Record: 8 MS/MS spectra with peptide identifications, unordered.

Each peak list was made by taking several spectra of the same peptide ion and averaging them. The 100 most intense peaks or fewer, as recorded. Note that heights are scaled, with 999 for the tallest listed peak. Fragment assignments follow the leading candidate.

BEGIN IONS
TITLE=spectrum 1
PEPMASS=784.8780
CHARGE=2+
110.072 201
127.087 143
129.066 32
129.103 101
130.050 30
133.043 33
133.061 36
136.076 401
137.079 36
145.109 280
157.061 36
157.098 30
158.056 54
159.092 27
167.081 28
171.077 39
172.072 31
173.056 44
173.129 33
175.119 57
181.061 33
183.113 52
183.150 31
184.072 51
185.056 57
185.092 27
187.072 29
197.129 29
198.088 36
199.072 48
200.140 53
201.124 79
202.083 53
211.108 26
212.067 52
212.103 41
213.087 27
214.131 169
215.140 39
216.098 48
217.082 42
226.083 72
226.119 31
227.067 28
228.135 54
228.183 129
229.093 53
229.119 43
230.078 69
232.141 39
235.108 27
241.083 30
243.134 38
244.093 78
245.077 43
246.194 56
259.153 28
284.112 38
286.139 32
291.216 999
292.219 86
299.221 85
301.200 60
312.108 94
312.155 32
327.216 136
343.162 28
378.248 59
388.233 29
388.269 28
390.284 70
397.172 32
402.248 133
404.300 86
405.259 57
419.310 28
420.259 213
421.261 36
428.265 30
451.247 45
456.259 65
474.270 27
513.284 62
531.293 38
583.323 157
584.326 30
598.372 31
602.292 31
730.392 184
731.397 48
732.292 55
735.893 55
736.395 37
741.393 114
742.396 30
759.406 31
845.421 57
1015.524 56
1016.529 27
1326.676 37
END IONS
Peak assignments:
ion	m/z
y1+ +K[+144.1021]	291.22
y2+ +E	420.26
y3+ +Y	583.32
y4+ +F	730.39
y5+ +D	845.42
y7+ +GL	1015.52
b1+ +[+144.1021]-S[+79.9663]	312.11
y2-H2O+	402.25
b2-H3PO4+	327.22
b3-H3PO4+	456.26
b4-H3PO4+	513.28
b6-H3PO4+	741.39
a1+	284.11
parent-H3PO4++	735.89
internal-GLD	286.14
imm Y	136.08
cleaved tag	145.11
imm Y 13C	137.08
y1+ 13C	292.22
y2+ 13C	421.26
y3+ 13C	584.33
y4+ 13C	731.40
parent-H3PO4++ 13C	736.40
b6-H3PO4+ 13C	742.40
y7+ 13C	1016.53
Best candidate: [+144.1021]-S[+79.9663]LEGLDFYEK[+144.1021] (confidence 99%)
Calculated mass: 1567.7415 Da; Matched intensity: 48%

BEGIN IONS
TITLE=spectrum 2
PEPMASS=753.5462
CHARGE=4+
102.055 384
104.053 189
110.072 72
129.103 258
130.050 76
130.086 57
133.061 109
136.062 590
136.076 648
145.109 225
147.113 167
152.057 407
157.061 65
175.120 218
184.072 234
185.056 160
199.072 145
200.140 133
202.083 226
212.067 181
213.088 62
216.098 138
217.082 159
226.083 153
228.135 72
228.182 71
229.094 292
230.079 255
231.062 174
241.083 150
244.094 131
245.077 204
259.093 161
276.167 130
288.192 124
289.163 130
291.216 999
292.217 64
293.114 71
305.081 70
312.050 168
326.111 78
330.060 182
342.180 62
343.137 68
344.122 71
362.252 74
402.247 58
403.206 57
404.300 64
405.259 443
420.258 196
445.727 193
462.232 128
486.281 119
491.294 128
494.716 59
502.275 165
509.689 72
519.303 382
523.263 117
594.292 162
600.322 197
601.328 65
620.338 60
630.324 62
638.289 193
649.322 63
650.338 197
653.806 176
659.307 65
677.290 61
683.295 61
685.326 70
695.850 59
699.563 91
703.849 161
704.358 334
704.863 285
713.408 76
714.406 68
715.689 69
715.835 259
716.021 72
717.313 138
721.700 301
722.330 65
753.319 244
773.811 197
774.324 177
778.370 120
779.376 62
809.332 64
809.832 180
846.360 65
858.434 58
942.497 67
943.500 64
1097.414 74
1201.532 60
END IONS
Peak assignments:
ion	m/z
y1+ +K[+144.1021]	291.22
y2+ +N	405.26
y3+ +N	519.30
y4+ +M	650.34
b3+ +[+144.1021]-NTY	523.26
b4+ +D	638.29
b8+	1097.41
y3-NH3+	502.28
imm E	102.06
imm M	104.05
imm Y	136.08
cleaved tag	145.11
y1+ 13C	292.22
Best candidate: [+144.1021]-NTYDDNDDNSNTNDEMDDEMNNK[+144.1021] (confidence 90%)
Calculated mass: 3010.1556 Da; Matched intensity: 26%

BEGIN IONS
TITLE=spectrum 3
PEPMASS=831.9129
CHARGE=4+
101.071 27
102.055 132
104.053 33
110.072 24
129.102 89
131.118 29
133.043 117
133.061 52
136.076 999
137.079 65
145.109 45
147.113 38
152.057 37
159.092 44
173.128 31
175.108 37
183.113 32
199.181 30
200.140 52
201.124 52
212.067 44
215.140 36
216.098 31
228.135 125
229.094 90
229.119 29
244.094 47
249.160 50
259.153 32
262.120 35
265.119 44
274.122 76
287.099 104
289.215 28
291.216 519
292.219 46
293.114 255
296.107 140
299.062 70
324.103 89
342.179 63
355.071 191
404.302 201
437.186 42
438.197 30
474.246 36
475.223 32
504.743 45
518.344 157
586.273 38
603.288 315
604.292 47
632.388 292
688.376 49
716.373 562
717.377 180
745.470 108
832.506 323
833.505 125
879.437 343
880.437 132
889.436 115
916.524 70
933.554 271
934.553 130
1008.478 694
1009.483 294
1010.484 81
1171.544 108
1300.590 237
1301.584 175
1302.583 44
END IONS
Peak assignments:
ion	m/z
y1+ +K[+144.1021]	291.22
y2+ +I	404.30
y3+ +N	518.34
y4+ +N	632.39
y5+ +L	745.47
y7+ +TS	933.55
b1+ +[+144.1021]-N	259.15
b3+ +TN	474.25
b4+ +E	603.29
b5+ +L	716.37
b6+ +Y	879.44
b7+ +E	1008.48
b8+ +Y	1171.54
b9+ +E	1300.59
y7-NH3+	916.52
a5+	688.38
internal-SL-CO	173.13
internal-SL-H2O	183.11
internal-NL-CO	200.14
internal-SL	201.12
internal-LT	215.14
internal-TN	216.10
internal-NL	228.14
internal-NN	229.09
internal-NE	244.09
internal-YE-CO	265.12
internal-IC[+57.0215]	274.12
internal-YE	293.11
internal-C[+57.0215]Y-CO	296.11
internal-C[+57.0215]Y	324.10
internal-LNN	342.18
internal-IC[+57.0215]Y	437.19
imm E	102.06
imm C(cam)	133.04
imm Y	136.08
cleaved tag	145.11
imm Y 13C	137.08
y1+ 13C	292.22
b4+ 13C	604.29
b5+ 13C	717.38
b6+ 13C	880.44
y7+ 13C	934.55
b7+ 13C	1009.48
b7+ 13C2	1010.48
b9+ 13C	1301.58
b9+ 13C2	1302.58
Best candidate: [+144.1021]-NTNELYEYEIC[+57.0215]YLGSNGNLTSLNNIK[+144.1021] (confidence 99%)
Calculated mass: 3323.6224 Da; Matched intensity: 82%

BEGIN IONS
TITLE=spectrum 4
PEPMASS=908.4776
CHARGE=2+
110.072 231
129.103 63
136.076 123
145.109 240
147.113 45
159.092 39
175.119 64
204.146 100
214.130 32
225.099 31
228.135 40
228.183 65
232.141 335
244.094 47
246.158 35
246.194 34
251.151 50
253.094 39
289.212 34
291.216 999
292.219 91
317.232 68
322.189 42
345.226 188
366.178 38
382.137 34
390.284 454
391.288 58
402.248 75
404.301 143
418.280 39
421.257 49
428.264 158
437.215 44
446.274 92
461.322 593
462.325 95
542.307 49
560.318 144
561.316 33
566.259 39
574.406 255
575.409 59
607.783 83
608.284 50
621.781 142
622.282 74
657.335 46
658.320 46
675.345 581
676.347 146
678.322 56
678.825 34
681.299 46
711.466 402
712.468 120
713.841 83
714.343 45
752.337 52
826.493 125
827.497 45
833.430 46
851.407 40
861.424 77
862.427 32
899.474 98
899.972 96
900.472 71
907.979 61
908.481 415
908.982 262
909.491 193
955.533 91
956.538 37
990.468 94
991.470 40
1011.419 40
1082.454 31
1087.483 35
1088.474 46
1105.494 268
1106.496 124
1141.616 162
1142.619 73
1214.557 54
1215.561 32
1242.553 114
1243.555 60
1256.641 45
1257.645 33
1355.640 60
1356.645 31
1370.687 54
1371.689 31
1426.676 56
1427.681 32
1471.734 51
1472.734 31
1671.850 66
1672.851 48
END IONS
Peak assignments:
ion	m/z
y1+ +K[+144.1021]	291.22
y2+ +V	390.28
y3+ +A	461.32
y4+ +L	574.41
y5+ +H	711.47
y6+ +D	826.49
y7+ +E	955.53
y8+ +W	1141.62
y9+ +D	1256.64
y10+ +N	1370.69
y11+ +T	1471.73
b1+ +[+144.1021]-S	232.14
b2+ +L	345.23
b3+ +T	446.27
b4+ +N	560.32
b5+ +D	675.35
b6+ +W	861.42
b7+ +E	990.47
b8+ +D	1105.49
b9+ +H	1242.55
b9++	621.78
b10+ +L	1355.64
b10++	678.32
b11+ +A	1426.68
b11++	713.84
b3-H2O+	428.26
b4-H2O+	542.31
b5-H2O+	657.34
b5-NH3+	658.32
b8-H2O+	1087.48
b8-NH3+	1088.47
a1+	204.15
a2+	317.23
a3+	418.28
a6+	833.43
a9+	1214.56
parent-H2O++	899.47
parent++	908.48
internal-DH-CO	225.10
internal-HL	251.15
internal-DH	253.09
internal-HLA	322.19
internal-DHL	366.18
internal-EDH	382.14
internal-HLAV	421.26
internal-DHLA	437.22
imm H	110.07
imm W	159.09
cleaved tag	145.11
y1+ 13C	292.22
y2+ 13C	391.29
y3+ 13C	462.33
b4+ 13C	561.32
y4+ 13C	575.41
b9++ 13C	622.28
b5+ 13C	676.35
b10++ 13C	678.83
y5+ 13C	712.47
b11++ 13C	714.34
y6+ 13C	827.50
b6+ 13C	862.43
parent-H2O++ 13C	899.97
parent-H2O++ 13C2	900.47
parent++ 13C	908.98
parent++ 13C2	909.49
y7+ 13C	956.54
b7+ 13C	991.47
b8+ 13C	1106.50
y8+ 13C	1142.62
a9+ 13C	1215.56
b9+ 13C	1243.56
y9+ 13C	1257.65
b10+ 13C	1356.65
y10+ 13C	1371.69
b11+ 13C	1427.68
y11+ 13C	1472.73
Best candidate: [+144.1021]-SLTNDWEDHLAVK[+144.1021] (confidence 99%)
Calculated mass: 1814.9406 Da; Matched intensity: 88%

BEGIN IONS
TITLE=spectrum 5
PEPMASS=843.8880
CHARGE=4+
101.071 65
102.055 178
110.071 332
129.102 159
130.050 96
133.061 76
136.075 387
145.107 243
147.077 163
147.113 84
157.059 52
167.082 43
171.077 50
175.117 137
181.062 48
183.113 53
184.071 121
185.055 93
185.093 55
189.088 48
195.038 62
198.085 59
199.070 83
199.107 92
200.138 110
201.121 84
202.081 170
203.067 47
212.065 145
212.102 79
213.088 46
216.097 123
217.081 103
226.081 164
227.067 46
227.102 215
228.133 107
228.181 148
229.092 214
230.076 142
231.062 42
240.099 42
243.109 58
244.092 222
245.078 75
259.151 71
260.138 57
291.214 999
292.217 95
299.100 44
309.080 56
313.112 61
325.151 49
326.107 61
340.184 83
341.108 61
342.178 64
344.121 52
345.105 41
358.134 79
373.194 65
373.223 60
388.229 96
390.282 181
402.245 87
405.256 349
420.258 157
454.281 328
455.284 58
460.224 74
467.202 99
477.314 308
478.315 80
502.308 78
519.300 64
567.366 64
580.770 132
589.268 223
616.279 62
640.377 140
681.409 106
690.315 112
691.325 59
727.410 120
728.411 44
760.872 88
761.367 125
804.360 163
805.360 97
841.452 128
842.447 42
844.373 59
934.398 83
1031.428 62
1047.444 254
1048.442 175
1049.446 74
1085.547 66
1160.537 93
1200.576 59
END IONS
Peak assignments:
ion	m/z
y1+ +K[+144.1021]	291.21
y2+ +V	390.28
y3+ +S	477.31
y4+ +Y	640.38
y5+ +S	727.41
y6+ +N	841.45
b1+ +[+144.1021]-N	259.15
b2+ +N	373.19
b3+ +S	460.22
b4+ +E	589.27
b5+ +T	690.32
b6+ +N	804.36
b8+ +EN	1047.44
y12-NH3++	760.87
internal-PEL	340.18
internal-LNN	342.18
internal-NEN	358.13
imm E	102.06
imm Y	136.08
cleaved tag	145.11
y1+ 13C	292.22
y3+ 13C	478.32
b5+ 13C	691.33
y5+ 13C	728.41
y12-NH3++ 13C	761.37
b6+ 13C	805.36
y6+ 13C	842.45
b8+ 13C	1048.44
b8+ 13C2	1049.45
Best candidate: [+144.1021]-NNSETNENISESNSGNPELNNENSYSVK[+144.1021] (confidence 99%)
Calculated mass: 3371.5229 Da; Matched intensity: 40%

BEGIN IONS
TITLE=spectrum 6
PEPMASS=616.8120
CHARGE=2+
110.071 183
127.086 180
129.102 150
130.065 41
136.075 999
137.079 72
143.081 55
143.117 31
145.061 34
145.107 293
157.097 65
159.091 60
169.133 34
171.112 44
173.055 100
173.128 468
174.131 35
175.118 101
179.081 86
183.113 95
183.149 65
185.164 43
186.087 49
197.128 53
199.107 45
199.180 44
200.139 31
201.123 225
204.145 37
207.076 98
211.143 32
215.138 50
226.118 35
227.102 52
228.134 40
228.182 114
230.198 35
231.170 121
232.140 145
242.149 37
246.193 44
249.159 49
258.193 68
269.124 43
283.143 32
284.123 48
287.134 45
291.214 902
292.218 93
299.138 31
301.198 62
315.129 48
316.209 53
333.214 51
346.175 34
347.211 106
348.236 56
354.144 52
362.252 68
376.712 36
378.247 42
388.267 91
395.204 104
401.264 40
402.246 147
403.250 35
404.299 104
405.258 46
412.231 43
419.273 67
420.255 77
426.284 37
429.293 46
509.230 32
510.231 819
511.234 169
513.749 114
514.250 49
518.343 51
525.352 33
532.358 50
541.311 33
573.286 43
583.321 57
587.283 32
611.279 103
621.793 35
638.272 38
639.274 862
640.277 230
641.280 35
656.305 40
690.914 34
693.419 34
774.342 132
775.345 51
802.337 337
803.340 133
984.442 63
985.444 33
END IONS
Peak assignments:
ion	m/z
y2+ +LV	231.17
b1+ +[+144.1021]-S	232.14
b2+ +Y	395.20
b3+ +D	510.23
b4+ +E	639.27
b5+ +Y	802.34
b7-H2O+	984.44
a1+	204.15
a4+	611.28
a5+	774.34
imm Y	136.08
cleaved tag	145.11
imm Y 13C	137.08
b3+ 13C	511.23
b4+ 13C	640.28
b4+ 13C2	641.28
a5+ 13C	775.35
b5+ 13C	803.34
b7-H2O+ 13C	985.44
Best candidate: [+144.1021]-SYDEYISLV (confidence 99%)
Calculated mass: 1231.6094 Da; Matched intensity: 43%

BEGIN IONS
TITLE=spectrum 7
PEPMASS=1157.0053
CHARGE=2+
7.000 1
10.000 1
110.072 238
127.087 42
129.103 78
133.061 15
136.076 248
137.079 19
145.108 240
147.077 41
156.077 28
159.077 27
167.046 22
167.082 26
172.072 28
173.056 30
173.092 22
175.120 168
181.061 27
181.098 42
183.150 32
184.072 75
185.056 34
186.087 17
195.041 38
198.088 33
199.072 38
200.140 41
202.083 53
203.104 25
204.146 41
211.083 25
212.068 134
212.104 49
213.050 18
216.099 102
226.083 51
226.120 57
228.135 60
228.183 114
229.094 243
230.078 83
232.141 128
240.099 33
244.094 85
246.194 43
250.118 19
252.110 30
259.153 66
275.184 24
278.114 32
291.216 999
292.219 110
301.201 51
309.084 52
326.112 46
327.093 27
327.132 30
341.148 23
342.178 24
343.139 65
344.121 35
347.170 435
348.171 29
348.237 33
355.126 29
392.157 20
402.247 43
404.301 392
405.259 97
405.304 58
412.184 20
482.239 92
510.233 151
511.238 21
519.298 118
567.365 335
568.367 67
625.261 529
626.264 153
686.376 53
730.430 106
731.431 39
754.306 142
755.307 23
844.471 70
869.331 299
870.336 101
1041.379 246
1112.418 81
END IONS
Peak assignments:
ion	m/z
y1+ +K[+144.1021]	291.22
y2+ +I	404.30
y3+ +Y	567.37
y4+ +Y	730.43
y5+ +N	844.47
b1+ +[+144.1021]-S	232.14
b2+ +D	347.17
b3+ +Y	510.23
b4+ +D	625.26
b5+ +E	754.31
b6+ +D	869.33
b8+ +GD	1041.38
b9+ +A	1112.42
a1+	204.15
a3+	482.24
internal-DG	173.06
internal-EN-CO	216.10
internal-EN-H2O	226.08
internal-NN	229.09
internal-EN	244.09
internal-NY-CO	250.12
internal-NY	278.11
internal-YY	327.13
internal-NNN	343.14
internal-NNY	392.16
imm Y	136.08
cleaved tag	145.11
imm Y 13C	137.08
y1+ 13C	292.22
b2+ 13C	348.17
y2+ 13C	405.30
b3+ 13C	511.24
y3+ 13C	568.37
b4+ 13C	626.26
y4+ 13C	731.43
b5+ 13C	755.31
b6+ 13C	870.34
Best candidate: [+144.1021]-SDYDEDGDAENNNYYIK[+144.1021] (confidence 99%)
Calculated mass: 2311.9960 Da; Matched intensity: 69%

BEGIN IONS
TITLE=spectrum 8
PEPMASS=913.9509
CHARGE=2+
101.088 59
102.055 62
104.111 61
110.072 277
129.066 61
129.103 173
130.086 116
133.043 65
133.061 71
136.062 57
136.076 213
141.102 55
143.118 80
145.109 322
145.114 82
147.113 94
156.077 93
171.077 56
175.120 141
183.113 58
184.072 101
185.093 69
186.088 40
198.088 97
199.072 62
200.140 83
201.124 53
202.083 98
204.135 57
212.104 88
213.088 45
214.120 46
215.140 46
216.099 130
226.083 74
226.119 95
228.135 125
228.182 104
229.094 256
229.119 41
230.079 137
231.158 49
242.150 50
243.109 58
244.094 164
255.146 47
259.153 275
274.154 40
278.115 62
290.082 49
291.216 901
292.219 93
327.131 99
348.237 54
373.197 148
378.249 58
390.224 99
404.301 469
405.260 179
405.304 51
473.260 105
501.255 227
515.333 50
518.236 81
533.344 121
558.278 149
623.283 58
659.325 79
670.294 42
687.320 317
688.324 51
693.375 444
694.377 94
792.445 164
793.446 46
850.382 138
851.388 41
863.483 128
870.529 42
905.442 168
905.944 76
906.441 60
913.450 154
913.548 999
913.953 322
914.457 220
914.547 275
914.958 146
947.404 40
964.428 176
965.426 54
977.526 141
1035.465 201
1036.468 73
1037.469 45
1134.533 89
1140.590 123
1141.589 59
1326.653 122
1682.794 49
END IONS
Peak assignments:
ion	m/z
y1+ +K[+144.1021]	291.22
y2+ +I	404.30
y3+ +E	533.34
y4+ +C[+57.0215]	693.38
y5+ +V	792.45
y6+ +A	863.48
y7+ +N	977.53
y8+ +Y	1140.59
y10+ +GE	1326.65
b1+ +[+144.1021]-N	259.15
b2+ +N	373.20
b3+ +Q	501.26
b4+ +G	558.28
b5+ +E	687.32
b6+ +Y	850.38
b7+ +N	964.43
b8+ +A	1035.47
b9+ +V	1134.53
y3-H2O+	515.33
b5-NH3+	670.29
b7-NH3+	947.40
a1+	231.16
a3+	473.26
a5+	659.33
parent-NH3++	905.44
parent++	913.95
internal-QG	186.09
internal-NQ	243.11
internal-YN	278.12
internal-C[+57.0215]E	290.08
imm E	102.06
imm C(cam)	133.04
imm Y	136.08
cleaved tag	145.11
y1+ 13C	292.22
y2+ 13C	405.30
b5+ 13C	688.32
y4+ 13C	694.38
y5+ 13C	793.45
b6+ 13C	851.39
parent-NH3++ 13C	905.94
parent-NH3++ 13C2	906.44
parent++ 13C	914.46
parent++ 13C2	914.96
b7+ 13C	965.43
b8+ 13C	1036.47
b8+ 13C2	1037.47
y8+ 13C	1141.59
Best candidate: [+144.1021]-NNQGEYNAVC[+57.0215]EIK[+144.1021] (confidence 99%)
Calculated mass: 1825.8872 Da; Matched intensity: 55%

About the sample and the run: The sample under study is from Plasmodium falciparum. Fragmented using HCD.